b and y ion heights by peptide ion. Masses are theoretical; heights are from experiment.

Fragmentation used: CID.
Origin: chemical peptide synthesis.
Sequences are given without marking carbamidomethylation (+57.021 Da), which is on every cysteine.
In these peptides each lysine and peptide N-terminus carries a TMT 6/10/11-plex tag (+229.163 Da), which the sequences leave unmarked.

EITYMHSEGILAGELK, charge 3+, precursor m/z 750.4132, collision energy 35
```text
787.908 <1000> (b12 2+)
695.847 <920> (b10 2+)
675.424 <810> (y4)
639.305 <770> (b9 2+)
880.940 <610> (b14 2+)
937.482 <460> (b15 2+)
376.276 <400> (y1)
859.545 <330> (y6)
489.360 <320> (y2)
816.419 <260> (b13 2+)
618.402 <210> (y3)
867.448 <180> (b5)
736.408 <170> (b4)
610.795 <160> (b8 2+)
546.273 <140> (b7 2+)
502.757 <110> (b6 2+)
752.389 <80> (b11 2+)
1004.507 <70> (b6)
1029.651 <70> (y8)
691.896 <50> (y11 2+)
1158.693 <40> (y9)
359.213 <30> (b1)
472.297 <30> (b2)
573.345 <30> (b3)
946.013 <30> (y15 2+)
972.629 <30> (y7)
889.471 <20> (y14 2+)
1245.725 <20> (y10)
623.366 <10> (y10 2+)
746.461 <10> (y5)
838.948 <10> (y13 2+)
1091.539 <10> (b7)
1390.687 <10> (b10)
```

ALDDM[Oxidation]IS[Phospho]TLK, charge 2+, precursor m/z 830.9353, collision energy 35
```text
529.318 <1000> (b3)
644.345 <990> (b4)
791.381 <860> (b5)
376.276 <610> (y1)
590.407 <470> (y3)
1017.525 <400> (y6)
1132.552 <320> (y7)
489.360 <200> (y2)
757.406 <200> (y4)
904.465 <190> (b6)
1285.595 <190> (b9)
509.266 <170> (y6 2+)
414.291 <130> (b2)
301.207 <80> (b1)
1360.663 <80> (y9)
1247.579 <50> (y8)
870.490 <40> (y5)
680.835 <30> (y9 2+)
1172.511 <30> (b8)
566.780 <10> (y7 2+)
```

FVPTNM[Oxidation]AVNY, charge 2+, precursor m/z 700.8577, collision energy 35
```text
476.307 <1000> (b2)
1105.591 <970> (b8)
925.408 <650> (y8)
296.124 <340> (y2)
1006.523 <160> (b7)
935.486 <140> (b6)
788.450 <80> (b5)
377.239 <60> (b1)
674.407 <60> (b4)
395.193 <50> (y3)
466.230 <50> (y4)
613.265 <50> (y5)
727.308 <30> (y6)
1024.477 <20> (y9)
573.360 <10> (b3)
828.356 <10> (y7)
```

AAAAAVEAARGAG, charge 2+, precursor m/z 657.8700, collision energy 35
```text
556.325 <1000> (b10 2+)
585.356 <960> (b5)
813.467 <920> (b7)
1014.533 <830> (y12)
502.273 <780> (y6)
872.458 <670> (y10)
943.496 <630> (y11)
684.424 <600> (b6)
514.319 <550> (b4)
443.282 <530> (b3)
801.421 <520> (y9)
372.244 <410> (b2)
301.207 <390> (b1)
620.354 <330> (b12 2+)
631.316 <310> (y7)
730.384 <280> (y8)
884.504 <280> (b8)
584.835 <230> (b11 2+)
955.541 <200> (b9)
507.770 <100> (y12 2+)
431.236 <60> (y5)
360.199 <40> (y4)
401.214 <10> (y9 2+)
```

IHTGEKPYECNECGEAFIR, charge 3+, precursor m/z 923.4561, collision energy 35
```text
1213.557 <1000> (y18 2+)
1145.027 <330> (y17 2+)
1297.625 <330> (b18 2+)
1132.030 <300> (b15 2+)
562.845 <270> (b6 2+)
1241.083 <210> (b17 2+)
1094.504 <200> (y16 2+)
757.424 <190> (b9 2+)
692.373 <180> (y6)
1001.472 <160> (y14 2+)
1644.678 <160> (y13)
958.982 <150> (b12 2+)
506.309 <140> (y4)
852.403 <140> (y7)
894.461 <140> (b11 2+)
343.254 <130> (b1)
1167.548 <130> (b16 2+)
767.425 <120> (b5)
1255.519 <110> (y10)
837.440 <90> (b10 2+)
480.313 <80> (b2)
1067.509 <70> (b14 2+)
1095.489 <70> (y9)
1384.562 <70> (y11)
981.446 <60> (y8)
638.382 <50> (b4)
1065.993 <50> (y15 2+)
581.361 <40> (b3)
1124.683 <40> (b6)
822.843 <30> (y13 2+)
1038.998 <30> (b13 2+)
435.271 <20> (y3)
611.371 <10> (b7 2+)
635.351 <10> (y5)
774.316 <10> (y12 2+)
```

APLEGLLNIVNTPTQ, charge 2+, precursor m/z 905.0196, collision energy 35
```text
1464.862 <1000> (b12)
1249.772 <910> (b10)
1150.703 <680> (b9)
345.177 <560> (y3)
659.336 <300> (y6)
1363.815 <280> (b11)
886.463 <270> (y8)
923.576 <270> (b7)
560.267 <210> (y5)
446.225 <170> (y4)
1037.619 <150> (b8)
810.492 <130> (b6)
772.420 <100> (y7)
640.387 <70> (b4)
999.547 <70> (y9)
1508.832 <50> (y14)
301.207 <40> (b1)
511.344 <40> (b3)
1169.652 <30> (y11)
1298.695 <30> (y12)
697.408 <20> (b5)
1662.963 <10> (b14)
```

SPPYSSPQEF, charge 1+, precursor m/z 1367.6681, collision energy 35
```text
1051.473 <1000> (y9)
1202.589 <210> (b9)
848.435 <180> (b6)
761.403 <70> (b5)
674.371 <60> (b4)
1073.547 <40> (b8)
954.420 <30> (y8)
520.240 <20> (y4)
```